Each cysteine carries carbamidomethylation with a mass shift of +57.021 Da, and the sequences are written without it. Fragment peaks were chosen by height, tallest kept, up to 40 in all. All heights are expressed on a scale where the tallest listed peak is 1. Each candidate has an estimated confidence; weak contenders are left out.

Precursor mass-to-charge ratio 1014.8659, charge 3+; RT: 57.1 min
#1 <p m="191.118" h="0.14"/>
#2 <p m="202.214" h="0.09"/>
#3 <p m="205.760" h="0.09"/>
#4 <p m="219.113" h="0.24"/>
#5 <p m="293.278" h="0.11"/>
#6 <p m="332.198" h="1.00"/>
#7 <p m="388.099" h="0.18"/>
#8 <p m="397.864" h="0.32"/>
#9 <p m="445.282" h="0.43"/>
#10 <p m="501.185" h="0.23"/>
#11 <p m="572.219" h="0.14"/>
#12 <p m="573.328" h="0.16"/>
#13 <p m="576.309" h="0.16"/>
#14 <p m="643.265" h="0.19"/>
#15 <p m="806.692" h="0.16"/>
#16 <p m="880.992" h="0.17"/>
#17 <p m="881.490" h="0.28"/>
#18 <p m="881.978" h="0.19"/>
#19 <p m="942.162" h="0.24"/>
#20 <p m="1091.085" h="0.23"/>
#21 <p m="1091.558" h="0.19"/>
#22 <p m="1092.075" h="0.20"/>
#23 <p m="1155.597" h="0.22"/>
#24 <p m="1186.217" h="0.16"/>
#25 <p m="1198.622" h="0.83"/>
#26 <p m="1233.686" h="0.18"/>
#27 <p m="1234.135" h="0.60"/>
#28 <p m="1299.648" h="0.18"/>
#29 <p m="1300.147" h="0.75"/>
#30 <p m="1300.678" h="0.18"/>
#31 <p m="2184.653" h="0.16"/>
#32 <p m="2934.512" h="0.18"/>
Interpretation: AFLLMASQYQQ[Deamidated]PHENDVAALLKPISEK
Conf.: unlikely
Also possible: AFLLMASQYQ[Deamidated]QPHENDVAALLKPISEK - unlikely; AFLLMASQYQQPHEN[Deamidated]DVAALLKPISEK - unlikely; AFLLMASQ[Deamidated]YQQPHENDVAALLKPISEK - unlikely
Taxon: Homo sapiens
Labelled peaks (best match): 573.328 (y5), 880.992 (y16++), 1091.085 (y19++), 1198.622 (y21++), 1234.135 (y22++), 1299.648 (y23++), 942.162 (y25+++), 219.113 (b2), 332.198 (b3), 445.282 (b4), 191.118 (a2), 881.490 (y16++ isotope)

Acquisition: The sample was sourced from Homo sapiens. The protein sample was treated with trypsin for digestion. How were the ions fragmented? By HCD.